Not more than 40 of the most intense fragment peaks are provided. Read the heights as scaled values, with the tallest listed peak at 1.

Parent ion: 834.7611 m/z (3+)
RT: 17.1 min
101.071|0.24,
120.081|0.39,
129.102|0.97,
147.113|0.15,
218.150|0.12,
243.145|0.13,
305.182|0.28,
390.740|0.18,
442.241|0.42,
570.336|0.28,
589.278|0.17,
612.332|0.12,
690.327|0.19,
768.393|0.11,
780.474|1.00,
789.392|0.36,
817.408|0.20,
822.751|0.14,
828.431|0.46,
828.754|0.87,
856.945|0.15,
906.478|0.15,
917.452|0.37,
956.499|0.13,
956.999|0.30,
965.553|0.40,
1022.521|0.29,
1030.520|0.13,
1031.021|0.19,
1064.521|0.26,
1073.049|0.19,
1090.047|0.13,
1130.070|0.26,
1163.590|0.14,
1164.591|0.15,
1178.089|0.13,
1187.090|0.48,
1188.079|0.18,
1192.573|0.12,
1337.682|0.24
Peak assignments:
- 147.11: y1 +K
- 218.15: y2 +A
- 305.18: y3 +S
- 442.24: y4 +H
- 570.34: y5 +K
- 780.47: y7 +PI
- 390.74: y7++
- 965.55: y9 +GQ
- 243.15: b2 +KN
- 129.10: y1-H2O
- 1064.52: y19-H2O++
- 828.75: prec-H2O+++
- 101.07: immonium Q
- 120.08: immonium F
Peptide: KNNTM[+15.9949]TVQFVDDQGQPIKHSAK 85%
PTMs: oxidation on M5
Theoretical neutral mass: 2501.2333 Da
Error: +11.3 ppm

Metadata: Species sampled: Akkermansia muciniphila ATCC BAA-835. Digest: trypsin. Instrument: Orbitrap Exploris 480, HCD.